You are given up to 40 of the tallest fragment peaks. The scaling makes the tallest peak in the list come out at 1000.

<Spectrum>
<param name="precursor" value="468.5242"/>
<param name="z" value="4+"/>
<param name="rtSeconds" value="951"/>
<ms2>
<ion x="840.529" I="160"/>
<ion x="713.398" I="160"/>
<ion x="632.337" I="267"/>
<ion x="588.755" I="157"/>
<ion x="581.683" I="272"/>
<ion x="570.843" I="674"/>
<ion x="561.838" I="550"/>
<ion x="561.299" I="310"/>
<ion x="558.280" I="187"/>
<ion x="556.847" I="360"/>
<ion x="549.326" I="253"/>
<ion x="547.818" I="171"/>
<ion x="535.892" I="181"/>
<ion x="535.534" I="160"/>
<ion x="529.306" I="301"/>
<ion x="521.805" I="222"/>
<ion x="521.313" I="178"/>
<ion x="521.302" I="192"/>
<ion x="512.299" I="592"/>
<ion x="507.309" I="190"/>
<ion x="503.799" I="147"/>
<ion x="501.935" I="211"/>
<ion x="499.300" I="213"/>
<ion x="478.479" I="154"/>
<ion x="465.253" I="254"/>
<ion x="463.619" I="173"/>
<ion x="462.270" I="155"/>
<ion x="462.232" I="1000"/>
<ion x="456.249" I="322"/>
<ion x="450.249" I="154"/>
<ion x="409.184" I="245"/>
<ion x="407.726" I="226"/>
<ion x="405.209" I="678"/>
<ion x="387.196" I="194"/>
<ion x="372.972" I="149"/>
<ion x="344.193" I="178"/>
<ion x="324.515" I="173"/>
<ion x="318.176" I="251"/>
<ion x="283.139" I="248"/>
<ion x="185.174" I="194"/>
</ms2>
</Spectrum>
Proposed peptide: KSQGKVLQATVVAVGSGGKG
Posterior probability: 90%
Competing matches: n/a
Theoretical neutral mass: 1870.0636 Da | Precursor mass error: +2.2 ppm | Intensity explained: 53% | Cleavages seen: 9 of 19 | Measured neutral mass: 1870.068 Da | Order not shown by the fragments: K1-Q3, G4-K5, V6-T10, G17-G20
Fragment assignments:
y6	462.232
y5	405.209
b11^2	570.843
b10-H2O^2	512.299
b11-H2O^2	561.838
y7	561.299
b5	529.306
y8	632.337
y4	318.176
b10^2 isotope	521.805
y5-H2O	387.196
b10^2	521.302
b3	344.193
y9-H2O	713.398
b9-NH3^2	462.270

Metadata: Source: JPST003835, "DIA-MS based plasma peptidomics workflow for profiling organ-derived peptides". Derived from Mus musculus. Experimental condition: material: pancreas; extract: endogenous peptide extract. A protease was not used on the sample before the peptides were measured. The peptides were measured on timsTOF HT.